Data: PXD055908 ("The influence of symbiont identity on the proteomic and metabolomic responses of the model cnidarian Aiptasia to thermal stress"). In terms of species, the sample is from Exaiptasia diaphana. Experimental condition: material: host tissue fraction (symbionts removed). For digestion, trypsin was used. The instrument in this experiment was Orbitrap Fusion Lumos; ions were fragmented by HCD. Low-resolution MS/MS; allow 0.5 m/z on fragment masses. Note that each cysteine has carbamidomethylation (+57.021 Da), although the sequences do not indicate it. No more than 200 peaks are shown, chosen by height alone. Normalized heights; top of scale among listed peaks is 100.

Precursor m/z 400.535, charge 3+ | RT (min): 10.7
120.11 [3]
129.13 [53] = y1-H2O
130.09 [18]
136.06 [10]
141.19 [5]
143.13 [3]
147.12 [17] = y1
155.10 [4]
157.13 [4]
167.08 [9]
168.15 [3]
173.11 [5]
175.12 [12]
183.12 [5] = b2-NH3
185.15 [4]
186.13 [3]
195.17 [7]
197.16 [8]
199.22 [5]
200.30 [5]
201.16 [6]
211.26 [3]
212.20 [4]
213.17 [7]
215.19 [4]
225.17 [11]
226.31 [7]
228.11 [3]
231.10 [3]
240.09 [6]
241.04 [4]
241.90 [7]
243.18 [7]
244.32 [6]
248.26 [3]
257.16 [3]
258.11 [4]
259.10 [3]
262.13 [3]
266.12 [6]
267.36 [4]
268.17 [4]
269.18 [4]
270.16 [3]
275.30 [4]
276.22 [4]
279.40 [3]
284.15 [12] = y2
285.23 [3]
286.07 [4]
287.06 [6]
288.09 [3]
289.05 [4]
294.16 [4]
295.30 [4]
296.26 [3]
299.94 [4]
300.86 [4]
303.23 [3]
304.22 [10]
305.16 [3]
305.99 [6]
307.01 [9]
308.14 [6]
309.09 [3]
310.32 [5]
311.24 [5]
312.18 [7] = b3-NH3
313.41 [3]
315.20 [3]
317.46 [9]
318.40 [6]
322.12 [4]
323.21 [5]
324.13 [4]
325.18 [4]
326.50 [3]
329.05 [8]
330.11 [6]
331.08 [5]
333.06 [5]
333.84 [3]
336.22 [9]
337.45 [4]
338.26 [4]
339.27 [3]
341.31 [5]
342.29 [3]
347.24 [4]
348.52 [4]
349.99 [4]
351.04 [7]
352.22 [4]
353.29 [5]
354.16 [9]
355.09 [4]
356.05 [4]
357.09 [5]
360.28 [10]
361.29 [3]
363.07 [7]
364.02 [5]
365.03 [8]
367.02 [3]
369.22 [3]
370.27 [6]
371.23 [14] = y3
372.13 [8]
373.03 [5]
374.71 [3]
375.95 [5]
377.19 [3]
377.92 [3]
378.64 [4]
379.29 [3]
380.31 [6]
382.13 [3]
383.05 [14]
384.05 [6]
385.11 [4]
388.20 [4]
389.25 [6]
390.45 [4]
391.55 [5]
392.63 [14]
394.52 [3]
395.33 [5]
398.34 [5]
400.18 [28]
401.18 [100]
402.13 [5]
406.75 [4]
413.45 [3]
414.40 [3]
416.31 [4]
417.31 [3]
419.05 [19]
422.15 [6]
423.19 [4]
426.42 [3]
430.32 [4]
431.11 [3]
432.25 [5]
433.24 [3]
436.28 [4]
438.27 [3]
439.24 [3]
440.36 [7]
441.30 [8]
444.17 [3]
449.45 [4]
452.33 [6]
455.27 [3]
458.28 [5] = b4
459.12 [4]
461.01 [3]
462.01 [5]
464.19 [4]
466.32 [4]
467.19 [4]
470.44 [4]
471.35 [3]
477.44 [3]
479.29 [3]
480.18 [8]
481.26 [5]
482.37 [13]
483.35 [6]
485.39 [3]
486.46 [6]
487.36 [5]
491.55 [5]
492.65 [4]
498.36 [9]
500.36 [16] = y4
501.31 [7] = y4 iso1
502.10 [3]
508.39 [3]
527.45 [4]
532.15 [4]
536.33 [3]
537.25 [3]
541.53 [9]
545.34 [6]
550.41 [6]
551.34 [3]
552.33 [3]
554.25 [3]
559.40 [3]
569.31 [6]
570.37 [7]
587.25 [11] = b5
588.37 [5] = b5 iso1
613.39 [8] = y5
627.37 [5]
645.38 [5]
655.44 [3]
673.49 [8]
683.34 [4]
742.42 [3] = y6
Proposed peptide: KAEEELESHK
Reliability: 0.99
Mods: none; Calculated mass: 1198.5830 Da; Intensity explained: 13%; Bond coverage: 6 of 9; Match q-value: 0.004; Protein match: Tropomyosin (A0A913XTS2); Position in protein: 38-47; Taxon: Exaiptasia diaphana; Neutral mass: 1198.583 Da; Order taken from the database: K1-E4